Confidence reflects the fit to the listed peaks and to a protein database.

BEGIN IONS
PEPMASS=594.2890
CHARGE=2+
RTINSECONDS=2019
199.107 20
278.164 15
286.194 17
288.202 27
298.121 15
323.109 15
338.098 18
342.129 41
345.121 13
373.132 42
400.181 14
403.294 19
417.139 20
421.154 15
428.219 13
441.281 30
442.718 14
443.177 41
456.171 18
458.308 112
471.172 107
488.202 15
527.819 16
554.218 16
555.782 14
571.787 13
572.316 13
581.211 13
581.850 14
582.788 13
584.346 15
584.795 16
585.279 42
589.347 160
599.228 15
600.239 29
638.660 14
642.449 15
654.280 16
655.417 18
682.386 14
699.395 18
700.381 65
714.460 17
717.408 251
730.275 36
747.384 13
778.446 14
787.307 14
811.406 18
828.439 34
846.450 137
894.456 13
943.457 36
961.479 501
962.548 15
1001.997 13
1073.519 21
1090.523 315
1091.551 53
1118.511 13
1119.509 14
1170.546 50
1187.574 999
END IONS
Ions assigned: 288.20 -> y2, 458.31 -> y4, 589.35 -> y5, 717.41 -> y6, 846.45 -> y7, 961.48 -> y8, 1090.52 -> y9, 342.13 -> b3, 471.17 -> b4, 599.23 -> b5, 730.28 -> b6, 441.28 -> y4-NH3, 572.32 -> y5-NH3, 700.38 -> y6-NH3, 828.44 -> y7-H2O, 943.46 -> y8-H2O, 581.21 -> b5-H2O, 199.11 -> a2, 443.18 -> a4, 585.28 -> precursor-H2O²⁺, 1187.57 -> precursor, 373.13 -> int DEQ
Best hit: PEDEQMGLLR [almost certain, 99%]
Formula: C49H82N14O18S
Calculated monoisotopic mass: 1186.5652 Da
Explained intensity: 81%
Bond coverage: 7 of 9
Source protein: Myosin-9 (Myh9, Q8VDD5)
Residues: 332-341
Protein's organism: Mus musculus
Peptide ends: one end was not made by the enzyme
Stretches of unproven order: G7-L8, L9-R10

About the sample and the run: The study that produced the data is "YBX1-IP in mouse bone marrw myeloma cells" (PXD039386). This one is from Mus musculus. Sample details: material: bone marrow myeloma cells; treatment: immunoprecipitation with anti-YBX1 antibody; extract: YBX1 immunoprecipitate, in-gel trypsin digest. Cleavage enzyme: trypsin. The instrument was Q Exactive HF, and the fragmentation method was CID.